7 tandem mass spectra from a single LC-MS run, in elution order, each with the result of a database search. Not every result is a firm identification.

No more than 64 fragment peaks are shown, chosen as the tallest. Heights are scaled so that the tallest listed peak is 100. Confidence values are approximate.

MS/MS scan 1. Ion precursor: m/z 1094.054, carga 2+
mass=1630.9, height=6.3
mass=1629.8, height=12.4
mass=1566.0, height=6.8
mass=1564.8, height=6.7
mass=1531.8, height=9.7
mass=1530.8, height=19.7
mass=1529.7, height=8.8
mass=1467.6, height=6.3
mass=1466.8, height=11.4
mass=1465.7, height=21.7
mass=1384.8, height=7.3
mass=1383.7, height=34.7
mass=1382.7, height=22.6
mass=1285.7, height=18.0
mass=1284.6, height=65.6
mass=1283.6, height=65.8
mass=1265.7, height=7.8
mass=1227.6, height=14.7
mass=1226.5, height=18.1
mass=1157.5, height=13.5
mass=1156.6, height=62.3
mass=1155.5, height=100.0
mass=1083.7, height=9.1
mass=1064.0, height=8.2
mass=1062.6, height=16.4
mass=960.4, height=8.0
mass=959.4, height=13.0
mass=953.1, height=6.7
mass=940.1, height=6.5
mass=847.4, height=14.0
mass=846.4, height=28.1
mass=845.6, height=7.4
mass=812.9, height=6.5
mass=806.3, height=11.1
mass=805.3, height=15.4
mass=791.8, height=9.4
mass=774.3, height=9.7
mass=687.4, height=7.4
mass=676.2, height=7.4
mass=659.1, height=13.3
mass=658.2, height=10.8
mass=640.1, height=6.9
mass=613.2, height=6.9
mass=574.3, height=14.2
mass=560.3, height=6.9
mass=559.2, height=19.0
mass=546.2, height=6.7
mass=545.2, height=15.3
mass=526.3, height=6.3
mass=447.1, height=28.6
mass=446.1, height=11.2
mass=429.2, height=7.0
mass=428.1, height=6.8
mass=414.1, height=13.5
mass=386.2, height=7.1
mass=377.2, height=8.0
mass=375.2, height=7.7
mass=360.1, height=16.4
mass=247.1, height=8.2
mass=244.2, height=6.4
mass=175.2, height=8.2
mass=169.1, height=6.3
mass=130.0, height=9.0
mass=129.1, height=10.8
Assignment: IMDQAVM(ox)VGAPVIGLNDSGGAR
Certainty: 0.99
Modifications: oxidation on M7; Molecular formula: C91H155N27O31S2; Share of listed intensity explained: 60%; Measured neutral mass: 2186.093 Da; Stretches of unproven order: I1-A5, P11-V12, G14-L15, N16-D17, S18-A21
Assignments:
mass=1630.9, height=6.3 none
mass=1629.8, height=12.4 none
mass=1566.0, height=6.8 none
mass=1564.8, height=6.7 none
mass=1531.8, height=9.7 none
mass=1530.8, height=19.7 none
mass=1529.7, height=8.8 y(16)
mass=1467.6, height=6.3 none
mass=1466.8, height=11.4 none
mass=1465.7, height=21.7 none
mass=1384.8, height=7.3 none
mass=1383.7, height=34.7 none
mass=1382.7, height=22.6 y(15)
mass=1285.7, height=18.0 none
mass=1284.6, height=65.6 y(14) isotope
mass=1283.6, height=65.8 y(14)
mass=1265.7, height=7.8 y(14)-H2O
mass=1227.6, height=14.7 y(13) isotope
mass=1226.5, height=18.1 y(13)
mass=1157.5, height=13.5 none
mass=1156.6, height=62.3 y(12) isotope
mass=1155.5, height=100.0 y(12)
mass=1083.7, height=9.1 none
mass=1064.0, height=8.2 none
mass=1062.6, height=16.4 none
mass=960.4, height=8.0 y(10) isotope
mass=959.4, height=13.0 y(10)
mass=953.1, height=6.7 none
mass=940.1, height=6.5 none
mass=847.4, height=14.0 y(9) isotope
mass=846.4, height=28.1 y(9)
mass=845.6, height=7.4 none
mass=812.9, height=6.5 none
mass=806.3, height=11.1 none
mass=805.3, height=15.4 b(7)
mass=791.8, height=9.4 none
mass=774.3, height=9.7 none
mass=687.4, height=7.4 none
mass=676.2, height=7.4 y(7)
mass=659.1, height=13.3 y(7)-NH3
mass=658.2, height=10.8 b(6)
mass=640.1, height=6.9 b(6)-H2O
mass=613.2, height=6.9 none
mass=574.3, height=14.2 none
mass=560.3, height=6.9 b(5) isotope
mass=559.2, height=19.0 b(5)
mass=546.2, height=6.7 y(6)-NH3 isotope
mass=545.2, height=15.3 y(6)-NH3
mass=526.3, height=6.3 none
mass=447.1, height=28.6 y(5)
mass=446.1, height=11.2 none
mass=429.2, height=7.0 y(5)-H2O
mass=428.1, height=6.8 none
mass=414.1, height=13.5 none
mass=386.2, height=7.1 none
mass=377.2, height=8.0 none
mass=375.2, height=7.7 none
mass=360.1, height=16.4 y(4) or b(3)
mass=247.1, height=8.2 none
mass=244.2, height=6.4 none
mass=175.2, height=8.2 y(1)
mass=169.1, height=6.3 none
mass=130.0, height=9.0 none
mass=129.1, height=10.8 none

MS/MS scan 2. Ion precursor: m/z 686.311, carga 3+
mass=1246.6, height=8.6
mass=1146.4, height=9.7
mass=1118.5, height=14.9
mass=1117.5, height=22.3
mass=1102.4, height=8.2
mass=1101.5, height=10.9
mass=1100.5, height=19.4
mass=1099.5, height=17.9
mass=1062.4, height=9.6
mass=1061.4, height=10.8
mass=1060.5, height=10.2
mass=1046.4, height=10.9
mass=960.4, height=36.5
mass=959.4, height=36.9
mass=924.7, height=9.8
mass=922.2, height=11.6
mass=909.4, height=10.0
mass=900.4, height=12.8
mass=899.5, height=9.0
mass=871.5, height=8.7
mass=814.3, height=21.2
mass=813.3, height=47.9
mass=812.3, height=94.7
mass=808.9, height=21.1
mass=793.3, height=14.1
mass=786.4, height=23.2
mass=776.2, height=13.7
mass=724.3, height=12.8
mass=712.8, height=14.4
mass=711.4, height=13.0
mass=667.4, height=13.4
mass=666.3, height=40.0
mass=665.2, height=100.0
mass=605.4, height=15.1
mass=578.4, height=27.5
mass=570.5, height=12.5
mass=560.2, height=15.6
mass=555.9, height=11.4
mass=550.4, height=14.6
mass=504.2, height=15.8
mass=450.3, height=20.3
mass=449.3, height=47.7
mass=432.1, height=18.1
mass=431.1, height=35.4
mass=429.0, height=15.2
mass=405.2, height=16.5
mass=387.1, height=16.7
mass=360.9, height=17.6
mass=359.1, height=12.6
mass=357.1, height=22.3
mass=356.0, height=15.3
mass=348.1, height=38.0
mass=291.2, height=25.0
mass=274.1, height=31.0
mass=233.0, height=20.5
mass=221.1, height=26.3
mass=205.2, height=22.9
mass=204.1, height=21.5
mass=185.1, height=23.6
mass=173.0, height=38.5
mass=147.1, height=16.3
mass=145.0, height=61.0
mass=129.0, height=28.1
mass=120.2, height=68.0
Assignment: TATMVDSSFGTFFSETGSGK
Certainty: 0.99
Modifications: none; Molecular formula: C89H133N21O33S; Share of listed intensity explained: 61%; Protein's organism: Xenopus laevis; Measured neutral mass: 2055.911 Da; Stretches of unproven order: T1-A2, D6-S8
Assignments:
mass=1246.6, height=8.6 y(12)-H2O
mass=1146.4, height=9.7 none
mass=1118.5, height=14.9 y(11) isotope
mass=1117.5, height=22.3 y(11)
mass=1102.4, height=8.2 none
mass=1101.5, height=10.9 y(11)-NH3 isotope
mass=1100.5, height=19.4 y(11)-NH3
mass=1099.5, height=17.9 y(11)-H2O
mass=1062.4, height=9.6 none
mass=1061.4, height=10.8 none
mass=1060.5, height=10.2 y(10)
mass=1046.4, height=10.9 none
mass=960.4, height=36.5 none
mass=959.4, height=36.9 y(9)
mass=924.7, height=9.8 none
mass=922.2, height=11.6 none
mass=909.4, height=10.0 none
mass=900.4, height=12.8 none
mass=899.5, height=9.0 none
mass=871.5, height=8.7 none
mass=814.3, height=21.2 none
mass=813.3, height=47.9 y(8) isotope
mass=812.3, height=94.7 y(8)
mass=808.9, height=21.1 none
mass=793.3, height=14.1 b(8)
mass=786.4, height=23.2 none
mass=776.2, height=13.7 none
mass=724.3, height=12.8 none
mass=712.8, height=14.4 none
mass=711.4, height=13.0 none
mass=667.4, height=13.4 none
mass=666.3, height=40.0 y(7) isotope
mass=665.2, height=100.0 y(7)
mass=605.4, height=15.1 none
mass=578.4, height=27.5 y(6)
mass=570.5, height=12.5 none
mass=560.2, height=15.6 y(6)-H2O
mass=555.9, height=11.4 none
mass=550.4, height=14.6 none
mass=504.2, height=15.8 b(5)
mass=450.3, height=20.3 none
mass=449.3, height=47.7 y(5)
mass=432.1, height=18.1 none
mass=431.1, height=35.4 none
mass=429.0, height=15.2 none
mass=405.2, height=16.5 b(4)
mass=387.1, height=16.7 b(4)-H2O
mass=360.9, height=17.6 none
mass=359.1, height=12.6 none
mass=357.1, height=22.3 none
mass=356.0, height=15.3 none
mass=348.1, height=38.0 y(4)
mass=291.2, height=25.0 y(3)
mass=274.1, height=31.0 b(3)
mass=233.0, height=20.5 none
mass=221.1, height=26.3 none
mass=205.2, height=22.9 none
mass=204.1, height=21.5 y(2)
mass=185.1, height=23.6 none
mass=173.0, height=38.5 b(2)
mass=147.1, height=16.3 y(1)
mass=145.0, height=61.0 a(2)
mass=129.0, height=28.1 y(1)-H2O
mass=120.2, height=68.0 immonium F

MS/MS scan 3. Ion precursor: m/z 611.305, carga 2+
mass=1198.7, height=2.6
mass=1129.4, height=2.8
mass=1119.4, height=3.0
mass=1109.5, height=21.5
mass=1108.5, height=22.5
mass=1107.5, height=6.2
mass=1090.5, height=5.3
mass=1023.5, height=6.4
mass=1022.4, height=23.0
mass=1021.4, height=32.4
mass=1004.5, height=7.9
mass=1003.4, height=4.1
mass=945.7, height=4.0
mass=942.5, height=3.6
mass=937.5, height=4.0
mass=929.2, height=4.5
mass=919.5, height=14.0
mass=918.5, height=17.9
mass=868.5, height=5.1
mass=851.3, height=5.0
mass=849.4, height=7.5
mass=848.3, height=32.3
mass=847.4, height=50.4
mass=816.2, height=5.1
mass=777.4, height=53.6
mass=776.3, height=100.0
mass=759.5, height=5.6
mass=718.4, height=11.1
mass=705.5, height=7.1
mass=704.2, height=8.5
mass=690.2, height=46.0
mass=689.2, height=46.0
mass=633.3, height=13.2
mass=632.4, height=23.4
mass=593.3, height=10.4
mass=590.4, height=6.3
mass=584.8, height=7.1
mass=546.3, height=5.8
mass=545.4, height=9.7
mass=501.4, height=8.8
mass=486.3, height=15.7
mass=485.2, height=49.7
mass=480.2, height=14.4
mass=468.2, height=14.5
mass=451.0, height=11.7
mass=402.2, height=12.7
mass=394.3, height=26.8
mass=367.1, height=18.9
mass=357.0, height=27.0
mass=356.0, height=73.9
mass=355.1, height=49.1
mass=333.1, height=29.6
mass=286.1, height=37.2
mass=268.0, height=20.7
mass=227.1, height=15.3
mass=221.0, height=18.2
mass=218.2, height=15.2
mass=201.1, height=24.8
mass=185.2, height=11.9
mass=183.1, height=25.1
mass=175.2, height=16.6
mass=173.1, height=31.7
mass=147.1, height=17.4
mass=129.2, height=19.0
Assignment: no confident match
Measured neutral mass: 1220.595 Da

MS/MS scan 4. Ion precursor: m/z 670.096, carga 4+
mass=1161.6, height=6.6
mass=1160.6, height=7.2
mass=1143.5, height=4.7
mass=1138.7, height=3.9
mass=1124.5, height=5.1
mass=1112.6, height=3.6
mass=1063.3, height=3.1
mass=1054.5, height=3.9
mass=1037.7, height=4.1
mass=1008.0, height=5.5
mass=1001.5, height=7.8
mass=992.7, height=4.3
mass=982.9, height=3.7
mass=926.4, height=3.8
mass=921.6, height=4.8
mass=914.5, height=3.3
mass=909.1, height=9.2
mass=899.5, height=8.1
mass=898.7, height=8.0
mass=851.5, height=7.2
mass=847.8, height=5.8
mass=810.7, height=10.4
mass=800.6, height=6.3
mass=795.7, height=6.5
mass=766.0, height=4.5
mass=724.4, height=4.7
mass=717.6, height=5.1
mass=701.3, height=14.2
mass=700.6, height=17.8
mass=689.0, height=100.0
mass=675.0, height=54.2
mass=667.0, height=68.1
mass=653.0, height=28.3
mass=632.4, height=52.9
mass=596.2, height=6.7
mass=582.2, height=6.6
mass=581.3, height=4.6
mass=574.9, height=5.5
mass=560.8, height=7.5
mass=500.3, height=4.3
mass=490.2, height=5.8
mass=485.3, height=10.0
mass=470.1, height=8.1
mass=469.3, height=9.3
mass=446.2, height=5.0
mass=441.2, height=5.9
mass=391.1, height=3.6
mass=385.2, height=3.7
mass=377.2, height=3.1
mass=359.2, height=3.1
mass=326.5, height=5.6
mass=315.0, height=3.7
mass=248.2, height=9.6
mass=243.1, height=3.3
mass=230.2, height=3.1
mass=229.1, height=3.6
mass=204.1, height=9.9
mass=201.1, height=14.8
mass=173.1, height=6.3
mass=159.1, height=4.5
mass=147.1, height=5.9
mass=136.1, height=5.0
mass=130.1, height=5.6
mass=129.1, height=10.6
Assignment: not identified
Measured neutral mass: 2676.355 Da

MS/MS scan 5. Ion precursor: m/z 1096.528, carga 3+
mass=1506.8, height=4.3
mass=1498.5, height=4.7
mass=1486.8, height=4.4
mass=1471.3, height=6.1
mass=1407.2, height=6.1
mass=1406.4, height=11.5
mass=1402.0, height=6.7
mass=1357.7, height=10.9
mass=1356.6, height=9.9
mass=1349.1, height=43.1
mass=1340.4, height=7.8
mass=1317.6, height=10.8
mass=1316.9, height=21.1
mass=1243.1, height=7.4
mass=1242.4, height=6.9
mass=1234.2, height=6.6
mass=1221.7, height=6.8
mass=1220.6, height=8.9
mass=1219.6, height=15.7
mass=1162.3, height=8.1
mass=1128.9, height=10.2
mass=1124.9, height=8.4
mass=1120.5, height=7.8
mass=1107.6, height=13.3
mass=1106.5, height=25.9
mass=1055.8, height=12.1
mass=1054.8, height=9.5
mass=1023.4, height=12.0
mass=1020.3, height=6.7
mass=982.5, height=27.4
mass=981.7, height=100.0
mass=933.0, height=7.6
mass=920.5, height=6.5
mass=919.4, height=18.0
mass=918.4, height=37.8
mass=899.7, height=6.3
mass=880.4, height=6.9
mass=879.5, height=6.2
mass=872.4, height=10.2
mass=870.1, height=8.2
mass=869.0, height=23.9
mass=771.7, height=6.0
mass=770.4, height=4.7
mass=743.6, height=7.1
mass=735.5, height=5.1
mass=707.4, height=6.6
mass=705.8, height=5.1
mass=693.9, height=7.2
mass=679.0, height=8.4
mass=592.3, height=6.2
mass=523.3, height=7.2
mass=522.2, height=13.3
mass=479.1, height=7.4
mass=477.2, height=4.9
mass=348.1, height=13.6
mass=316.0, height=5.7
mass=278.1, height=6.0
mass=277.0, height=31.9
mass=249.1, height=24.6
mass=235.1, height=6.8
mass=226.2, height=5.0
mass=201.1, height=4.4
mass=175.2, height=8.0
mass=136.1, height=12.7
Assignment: IYAEDPDNNFM(ox)PGAGPLLHLSTPPSDVFTR
Certainty: 0.99
Modifications: oxidation on M11; Molecular formula: C147H219N37O47S; Share of listed intensity explained: 62%; Measured neutral mass: 3286.562 Da; Stretches of unproven order: I1-Y2, P6-N9, G13-A14, G15-L17, S21-T22, P23-D26, V27-F28
Assignments:
mass=1506.8, height=4.3 b(28) 2+
mass=1498.5, height=4.7 none
mass=1486.8, height=4.4 none
mass=1471.3, height=6.1 none
mass=1407.2, height=6.1 none
mass=1406.4, height=11.5 y(26) 2+
mass=1402.0, height=6.7 none
mass=1357.7, height=10.9 none
mass=1356.6, height=9.9 y(12)
mass=1349.1, height=43.1 y(25) 2+
mass=1340.4, height=7.8 none
mass=1317.6, height=10.8 b(25)-NH3 2+ or b(25)-H2O 2+
mass=1316.9, height=21.1 none
mass=1243.1, height=7.4 none
mass=1242.4, height=6.9 none
mass=1234.2, height=6.6 none
mass=1221.7, height=6.8 none
mass=1220.6, height=8.9 y(11) isotope
mass=1219.6, height=15.7 y(11)
mass=1162.3, height=8.1 b(10)-NH3
mass=1128.9, height=10.2 y(21) 2+
mass=1124.9, height=8.4 none
mass=1120.5, height=7.8 none
mass=1107.6, height=13.3 y(10) isotope
mass=1106.5, height=25.9 y(10)
mass=1055.8, height=12.1 none
mass=1054.8, height=9.5 y(20) 2+
mass=1023.4, height=12.0 none
mass=1020.3, height=6.7 none
mass=982.5, height=27.4 none
mass=981.7, height=100.0 y(19) 2+
mass=933.0, height=7.6 y(18) 2+
mass=920.5, height=6.5 none
mass=919.4, height=18.0 y(8) isotope
mass=918.4, height=37.8 y(8)
mass=899.7, height=6.3 none
mass=880.4, height=6.9 none
mass=879.5, height=6.2 none
mass=872.4, height=10.2 none
mass=870.1, height=8.2 none
mass=869.0, height=23.9 y(16) 2+
mass=771.7, height=6.0 none
mass=770.4, height=4.7 none
mass=743.6, height=7.1 none
mass=735.5, height=5.1 y(13) 2+
mass=707.4, height=6.6 none
mass=705.8, height=5.1 none
mass=693.9, height=7.2 none
mass=679.0, height=8.4 y(12) 2+
mass=592.3, height=6.2 b(5)
mass=523.3, height=7.2 none
mass=522.2, height=13.3 y(4)
mass=479.1, height=7.4 none
mass=477.2, height=4.9 b(4)
mass=348.1, height=13.6 b(3)
mass=316.0, height=5.7 none
mass=278.1, height=6.0 none
mass=277.0, height=31.9 b(2)
mass=249.1, height=24.6 a(2)
mass=235.1, height=6.8 none
mass=226.2, height=5.0 none
mass=201.1, height=4.4 none
mass=175.2, height=8.0 y(1)
mass=136.1, height=12.7 immonium Y

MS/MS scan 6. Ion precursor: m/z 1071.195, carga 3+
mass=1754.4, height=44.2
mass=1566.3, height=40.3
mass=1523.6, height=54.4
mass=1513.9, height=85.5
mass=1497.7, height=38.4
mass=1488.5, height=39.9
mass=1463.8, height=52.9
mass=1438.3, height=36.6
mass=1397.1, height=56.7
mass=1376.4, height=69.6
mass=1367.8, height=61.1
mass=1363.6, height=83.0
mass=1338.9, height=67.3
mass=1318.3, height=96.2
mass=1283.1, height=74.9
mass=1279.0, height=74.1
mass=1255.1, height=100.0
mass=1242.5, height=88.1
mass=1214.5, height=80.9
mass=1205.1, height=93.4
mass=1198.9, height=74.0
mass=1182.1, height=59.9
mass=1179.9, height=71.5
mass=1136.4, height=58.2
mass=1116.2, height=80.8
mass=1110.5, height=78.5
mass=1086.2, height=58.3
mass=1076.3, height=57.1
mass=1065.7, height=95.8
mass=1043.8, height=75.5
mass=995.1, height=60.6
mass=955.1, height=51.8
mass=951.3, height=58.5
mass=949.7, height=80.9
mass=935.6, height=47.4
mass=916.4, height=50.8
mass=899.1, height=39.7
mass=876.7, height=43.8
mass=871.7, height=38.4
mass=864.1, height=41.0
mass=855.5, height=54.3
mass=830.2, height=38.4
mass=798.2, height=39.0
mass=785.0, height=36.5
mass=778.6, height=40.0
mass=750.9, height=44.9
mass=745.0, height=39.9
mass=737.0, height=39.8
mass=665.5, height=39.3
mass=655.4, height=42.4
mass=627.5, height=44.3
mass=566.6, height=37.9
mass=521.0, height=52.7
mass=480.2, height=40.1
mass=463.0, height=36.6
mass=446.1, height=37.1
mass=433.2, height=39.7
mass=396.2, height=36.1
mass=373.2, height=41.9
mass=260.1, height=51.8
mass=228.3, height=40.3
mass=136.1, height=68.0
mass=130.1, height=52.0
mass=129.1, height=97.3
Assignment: unassigned
Measured neutral mass: 3210.563 Da

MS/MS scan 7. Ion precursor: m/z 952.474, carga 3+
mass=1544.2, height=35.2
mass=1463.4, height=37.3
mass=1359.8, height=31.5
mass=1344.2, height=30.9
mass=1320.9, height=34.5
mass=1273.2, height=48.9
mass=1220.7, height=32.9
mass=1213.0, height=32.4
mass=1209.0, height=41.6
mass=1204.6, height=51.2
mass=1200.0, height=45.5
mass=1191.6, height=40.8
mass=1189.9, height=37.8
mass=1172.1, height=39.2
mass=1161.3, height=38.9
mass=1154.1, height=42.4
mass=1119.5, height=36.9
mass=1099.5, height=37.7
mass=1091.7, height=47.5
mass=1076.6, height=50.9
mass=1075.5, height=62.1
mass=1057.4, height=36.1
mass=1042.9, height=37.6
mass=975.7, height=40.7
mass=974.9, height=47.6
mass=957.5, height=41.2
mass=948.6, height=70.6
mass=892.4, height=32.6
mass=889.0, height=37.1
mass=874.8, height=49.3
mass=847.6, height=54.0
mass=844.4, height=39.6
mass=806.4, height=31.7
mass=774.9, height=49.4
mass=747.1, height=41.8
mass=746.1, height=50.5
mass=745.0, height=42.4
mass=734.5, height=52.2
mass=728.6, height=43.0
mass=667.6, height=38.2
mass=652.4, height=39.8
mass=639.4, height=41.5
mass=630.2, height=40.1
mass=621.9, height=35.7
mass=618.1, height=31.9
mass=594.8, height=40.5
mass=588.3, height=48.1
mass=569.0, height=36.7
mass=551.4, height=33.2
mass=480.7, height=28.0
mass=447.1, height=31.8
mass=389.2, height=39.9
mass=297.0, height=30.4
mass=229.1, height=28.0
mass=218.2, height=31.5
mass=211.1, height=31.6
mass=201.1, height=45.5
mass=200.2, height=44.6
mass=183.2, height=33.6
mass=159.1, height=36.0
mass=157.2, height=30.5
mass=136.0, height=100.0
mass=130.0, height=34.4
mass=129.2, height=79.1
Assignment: SSDNAPQKEVYFMGLIDILTHYDAK
Certainty: 0.80
Measured neutral mass: 2854.400 Da
Assignments:
mass=1544.2, height=35.2 none
mass=1463.4, height=37.3 none
mass=1359.8, height=31.5 none
mass=1344.2, height=30.9 none
mass=1320.9, height=34.5 none
mass=1273.2, height=48.9 none
mass=1220.7, height=32.9 none
mass=1213.0, height=32.4 none
mass=1209.0, height=41.6 none
mass=1204.6, height=51.2 none
mass=1200.0, height=45.5 none
mass=1191.6, height=40.8 y(20) 2+
mass=1189.9, height=37.8 none
mass=1172.1, height=39.2 none
mass=1161.3, height=38.9 none
mass=1154.1, height=42.4 none
mass=1119.5, height=36.9 none
mass=1099.5, height=37.7 none
mass=1091.7, height=47.5 none
mass=1076.6, height=50.9 y(9) isotope
mass=1075.5, height=62.1 y(9)
mass=1057.4, height=36.1 none
mass=1042.9, height=37.6 none
mass=975.7, height=40.7 none
mass=974.9, height=47.6 none
mass=957.5, height=41.2 b(9)
mass=948.6, height=70.6 b(17) 2+
mass=892.4, height=32.6 none
mass=889.0, height=37.1 none
mass=874.8, height=49.3 none
mass=847.6, height=54.0 y(7)
mass=844.4, height=39.6 none
mass=806.4, height=31.7 none
mass=774.9, height=49.4 none
mass=747.1, height=41.8 none
mass=746.1, height=50.5 none
mass=745.0, height=42.4 none
mass=734.5, height=52.2 y(6)
mass=728.6, height=43.0 none
mass=667.6, height=38.2 none
mass=652.4, height=39.8 none
mass=639.4, height=41.5 none
mass=630.2, height=40.1 none
mass=621.9, height=35.7 none
mass=618.1, height=31.9 none
mass=594.8, height=40.5 none
mass=588.3, height=48.1 none
mass=569.0, height=36.7 none
mass=551.4, height=33.2 none
mass=480.7, height=28.0 y(8) 2+
mass=447.1, height=31.8 none
mass=389.2, height=39.9 none
mass=297.0, height=30.4 none
mass=229.1, height=28.0 b(5)-H2O 2+
mass=218.2, height=31.5 y(2)
mass=211.1, height=31.6 none
mass=201.1, height=45.5 none
mass=200.2, height=44.6 y(2)-H2O
mass=183.2, height=33.6 none
mass=159.1, height=36.0 none
mass=157.2, height=30.5 none
mass=136.0, height=100.0 immonium Y
mass=130.0, height=34.4 none
mass=129.2, height=79.1 y(1)-H2O

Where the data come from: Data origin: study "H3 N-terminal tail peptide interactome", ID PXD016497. In terms of species, the sample is from Xenopus laevis. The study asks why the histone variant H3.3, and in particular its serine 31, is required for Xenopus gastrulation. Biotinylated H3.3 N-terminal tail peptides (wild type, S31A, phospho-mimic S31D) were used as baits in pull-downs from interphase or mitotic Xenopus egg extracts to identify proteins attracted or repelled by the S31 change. Experimental condition: material: egg extract; extract: biotinylated H3.3 N-terminal tail peptide pull-down, streptavidin beads. Proteins were digested with trypsin. Tandem mass spectra were obtained on Orbitrap Fusion by means of HCD fragmentation. Fragment tolerance: 0.5 m/z.